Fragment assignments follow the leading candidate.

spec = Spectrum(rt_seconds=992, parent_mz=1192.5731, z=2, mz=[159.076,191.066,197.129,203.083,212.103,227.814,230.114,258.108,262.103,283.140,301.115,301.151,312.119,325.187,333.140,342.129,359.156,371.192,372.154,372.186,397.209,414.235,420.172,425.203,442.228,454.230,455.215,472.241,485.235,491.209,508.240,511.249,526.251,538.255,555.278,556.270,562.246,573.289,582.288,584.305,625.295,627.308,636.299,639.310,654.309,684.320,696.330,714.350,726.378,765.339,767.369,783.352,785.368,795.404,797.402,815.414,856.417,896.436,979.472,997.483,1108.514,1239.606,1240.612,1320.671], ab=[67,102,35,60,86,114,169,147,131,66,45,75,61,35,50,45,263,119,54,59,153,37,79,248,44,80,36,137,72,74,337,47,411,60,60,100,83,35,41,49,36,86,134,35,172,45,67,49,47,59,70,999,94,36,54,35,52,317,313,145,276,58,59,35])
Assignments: y_2+ = 191.07, y_3+ = 262.10, y_4+ = 333.14, y_5+ = 420.17, y_6+ = 491.21, y_7+ = 562.25, b_3+ = 312.12, b_4+ = 425.20, b_5+ = 526.25, b_6+ = 654.31, b_7+ = 783.35, b_8+ = 896.44, b_9+ = 997.48, b_11+ = 1239.61, y_15-H2O+ = 1240.61, b_5-H2O+ = 508.24, b_6-H2O+ = 636.30, b_7-H2O+ = 765.34, b_9-H2O+ = 979.47, b_10-H2O+ = 1108.51, b_12-H2O+ = 1320.67, a_4+ = 397.21, int AS = 159.08, int TQ-H2O = 212.10, int TQ = 230.11, int QE = 258.11, int GGAD = 301.12, int AASA = 301.15, int TQE = 359.16, int QEL = 371.19, int EITQ = 472.24
First choice: [-17.0265]-QAEITQELTEIVGGADALAASAAGD
Reliability: confident
Modified residues: cyclisation to pyroglutamate on the N-terminus | Theoretical neutral mass: 2383.1391 Da | Error: -3.1 ppm | Cleavages seen: 14 of 24 | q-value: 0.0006 | Precursor neutral mass: 2383.132 Da | Order taken from the database: Q1-E3, E10-I11, V12-L18, G24-D25

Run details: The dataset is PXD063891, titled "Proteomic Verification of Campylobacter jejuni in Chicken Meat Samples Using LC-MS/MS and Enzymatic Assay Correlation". The proteins were cleaved with trypsin. Instrument of acquisition: Orbitrap Exploris 240.